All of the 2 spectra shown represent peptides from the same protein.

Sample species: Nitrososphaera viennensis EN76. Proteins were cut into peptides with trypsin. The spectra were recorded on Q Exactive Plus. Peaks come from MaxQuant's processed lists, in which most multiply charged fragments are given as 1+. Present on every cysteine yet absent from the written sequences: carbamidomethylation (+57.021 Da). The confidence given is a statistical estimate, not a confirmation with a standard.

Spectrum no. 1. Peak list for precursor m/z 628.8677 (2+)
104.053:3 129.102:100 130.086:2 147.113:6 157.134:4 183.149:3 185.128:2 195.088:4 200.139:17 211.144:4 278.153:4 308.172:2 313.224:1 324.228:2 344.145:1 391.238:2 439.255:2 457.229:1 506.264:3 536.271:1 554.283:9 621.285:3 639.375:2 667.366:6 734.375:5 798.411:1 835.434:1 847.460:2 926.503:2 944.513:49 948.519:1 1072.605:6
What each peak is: 147.11 [y1 +K], 278.15 [y2 +M], 391.24 [y3 +I], 506.26 [y4 +D], 621.29 [y5 +D], 734.38 [y6 +I], 847.46 [y7 +I], 944.51 [y8 +P], 1072.61 [y9 +K], 185.13 [b2 +LA], 313.22 [b3 +K], 129.10 [y1-H2O], 130.09 [y1-NH3], 926.50 [y8-H2O], 157.13 [a2], 324.23 [int. PII], 344.15 [int. IDD], 439.26 [int. PIID], 457.23 [int. IIDD], 554.28 [int. PIIDD], 667.37 [int. PIIDDI], 104.05 [immonium M]
Call: LAKPIIDDIMK, confident, 99%

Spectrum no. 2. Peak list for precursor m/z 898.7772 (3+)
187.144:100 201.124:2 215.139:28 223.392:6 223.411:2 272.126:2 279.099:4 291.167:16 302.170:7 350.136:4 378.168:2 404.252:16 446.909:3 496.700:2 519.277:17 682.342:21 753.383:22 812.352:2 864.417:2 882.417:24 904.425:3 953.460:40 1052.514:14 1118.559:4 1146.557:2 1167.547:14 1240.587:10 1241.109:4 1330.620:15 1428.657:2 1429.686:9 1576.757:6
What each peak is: 291.17 [y3 +GSK], 404.25 [y4 +I], 519.28 [y5 +D], 682.34 [y6 +Y], 753.38 [y7 +A], 882.42 [y8 +E], 953.46 [y9 +A], 1052.51 [y10 +V], 1167.55 [y11 +D], 1330.62 [y12 +Y], 1429.69 [y13 +V], 1576.76 [y14 +F], 1146.56 [y22^2], 1240.59 [y24^2 +ST], 215.14 [b2 +TI], 302.17 [b3 +S], 1118.56 [b12], 864.42 [y8-H2O], 187.14 [a2], 201.12 [int. IS], 272.13 [int. AEA], 279.10 [int. YD], 350.14 [int. AYD], 378.17 [int. VYD]
Call: TISTGSASDGKIFVYDVAEAYDIGSK, confident, 99%

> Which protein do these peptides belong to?
Nitrogen regulatory protein P-II (NVIE_014570, A0A060HJJ5).

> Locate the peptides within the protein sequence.
LAKPIIDDIMK (71-81), TISTGSASDGKIFVYDVAEAYDIGSK (82-107).

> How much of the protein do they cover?
Coverage: 37 of 114 residues, 32%.